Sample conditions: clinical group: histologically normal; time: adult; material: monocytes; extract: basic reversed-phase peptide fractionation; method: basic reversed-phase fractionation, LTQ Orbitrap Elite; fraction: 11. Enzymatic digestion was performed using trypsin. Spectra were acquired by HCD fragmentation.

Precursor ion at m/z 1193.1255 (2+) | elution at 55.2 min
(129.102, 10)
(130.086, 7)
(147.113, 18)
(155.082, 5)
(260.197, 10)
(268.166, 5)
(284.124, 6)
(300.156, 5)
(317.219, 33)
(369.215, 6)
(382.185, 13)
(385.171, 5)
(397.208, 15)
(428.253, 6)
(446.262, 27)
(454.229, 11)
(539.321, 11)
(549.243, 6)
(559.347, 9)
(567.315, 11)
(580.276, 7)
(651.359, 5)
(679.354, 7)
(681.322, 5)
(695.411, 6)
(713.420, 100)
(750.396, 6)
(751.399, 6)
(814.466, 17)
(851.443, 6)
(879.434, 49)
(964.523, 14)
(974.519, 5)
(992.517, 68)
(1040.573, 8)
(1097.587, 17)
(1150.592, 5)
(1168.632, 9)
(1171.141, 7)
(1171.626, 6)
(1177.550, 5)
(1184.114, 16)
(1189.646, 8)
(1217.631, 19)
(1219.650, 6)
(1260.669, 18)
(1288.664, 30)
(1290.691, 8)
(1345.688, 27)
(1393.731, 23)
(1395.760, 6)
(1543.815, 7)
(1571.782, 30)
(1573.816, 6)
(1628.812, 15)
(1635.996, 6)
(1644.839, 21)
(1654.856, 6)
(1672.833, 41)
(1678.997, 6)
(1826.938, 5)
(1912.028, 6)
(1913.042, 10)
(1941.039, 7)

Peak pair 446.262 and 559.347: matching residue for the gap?
With a residue mass of 113.084, leucine or isoleucine (L/I) matches the gap of 113.085.

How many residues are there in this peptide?
23 residues in total.

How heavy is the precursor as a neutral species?
By the relation M = (m/z − 1.00728) × 2, M is 2384.236 Da.

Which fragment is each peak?
  147.113 y(1)
  260.197 y(2)
  317.219 y(3)
  446.262 y(4)
  559.347 y(5)
  713.420 y(7)
  814.466 y(8)
  1040.573 y(10)
  1097.587 y(11)
  1168.632 y(12)
  1393.731 y(14)
  382.185 b(3)
  679.354 b(6)
  750.396 b(7)
  879.434 b(8)
  992.517 b(9)
  1217.631 b(11)
  1288.664 b(12)
  1345.688 b(13)
  1571.782 b(15)
  1672.833 b(16)
  129.102 y(1)-H2O
  130.086 y(1)-NH3
  428.253 y(4)-H2O
  695.411 y(7)-H2O
  549.243 b(5)-NH3
  651.359 a(6)
  851.443 a(8)
  964.523 a(9)
  1260.669 a(12)
  1644.839 a(16)
  1184.114 p-H2O 2+
  155.082 GP internal
  268.166 PGL internal
  284.124 GPE internal
  300.156 GLE internal
  369.215 PSLA internal
  385.171 GPET internal
  397.208 PGLE internal
  454.229 PGLEG internal
  567.315 PGLEGL internal
  580.276 PQAGPE internal

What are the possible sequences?
(pyro)-QNRPSLAELPQAGPETPGLEGLK (0.99)

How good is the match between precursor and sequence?
The computed m/z is 1193.1241; the error is therefore +1.2 ppm.